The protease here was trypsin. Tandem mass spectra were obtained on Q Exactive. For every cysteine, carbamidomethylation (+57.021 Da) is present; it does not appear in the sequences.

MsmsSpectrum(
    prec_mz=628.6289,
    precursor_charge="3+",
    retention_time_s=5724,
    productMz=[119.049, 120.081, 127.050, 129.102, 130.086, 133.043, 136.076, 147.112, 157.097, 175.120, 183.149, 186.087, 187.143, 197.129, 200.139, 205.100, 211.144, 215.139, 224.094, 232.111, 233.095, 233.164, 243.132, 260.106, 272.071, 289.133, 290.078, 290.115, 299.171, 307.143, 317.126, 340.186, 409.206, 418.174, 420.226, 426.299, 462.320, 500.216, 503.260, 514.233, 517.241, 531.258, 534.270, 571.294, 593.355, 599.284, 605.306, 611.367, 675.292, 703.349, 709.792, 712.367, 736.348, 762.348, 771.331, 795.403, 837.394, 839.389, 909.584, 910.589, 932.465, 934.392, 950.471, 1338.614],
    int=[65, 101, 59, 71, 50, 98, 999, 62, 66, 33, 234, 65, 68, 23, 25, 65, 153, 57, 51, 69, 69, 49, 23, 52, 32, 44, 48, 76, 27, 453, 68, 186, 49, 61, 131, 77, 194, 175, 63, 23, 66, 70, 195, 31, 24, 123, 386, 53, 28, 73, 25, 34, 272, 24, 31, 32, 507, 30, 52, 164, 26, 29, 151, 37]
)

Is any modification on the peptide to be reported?
No, none to report.

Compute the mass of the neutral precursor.
1882.865 Da, found by subtracting 1.00728 from the m/z and multiplying the difference by 3.

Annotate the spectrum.
129.102 y1-H2O, 130.086 y1-NH3, 133.043 immonium C(cam), 136.076 immonium Y, 147.112 y1, 183.149 int. PL-CO, 186.087 int. AN, 187.143 int. LT-CO, 197.129 int. LT-H2O, 205.100 int. TM-CO, 211.144 int. PL, 215.139 int. LT, 232.111 int. CV-CO, 233.095 int. TM, 243.132 int. LE, 260.106 int. CV, 272.071 int. EC-H2O, 289.133 y2-H2O, 290.078 int. EC, 290.115 y2-NH3, 299.171 int. ANI, 307.143 y2, 317.126 int. MAN, 340.186 int. PLE, 418.174 int. TMAN, 420.226 y3, 500.216 int. PLEC, 517.241 y4-NH3, 534.270 y4, 599.284 int. PLECV, 605.306 y5, 675.292 b6, 712.367 int. PLECVL, 736.348 y6, 837.394 y7, 932.465 y8-H2O, 934.392 b8, 950.471 y8, 1338.614 y11

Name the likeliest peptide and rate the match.
GDYPLECVLTMANICK
Confidence: confident
Competing matches: nothing close

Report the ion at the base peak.
The peak at m/z 136.076 comes from immonium Y, that is, the immonium ion of tyrosine.

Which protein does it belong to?
Pyruvate kinase (LOC552007, A0A7M7LRZ9), residues 411 to 426.

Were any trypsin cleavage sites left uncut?
Zero.

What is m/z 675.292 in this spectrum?
m/z 675.292 = b6; the first 6 residues (GDYPLE), charge 1+.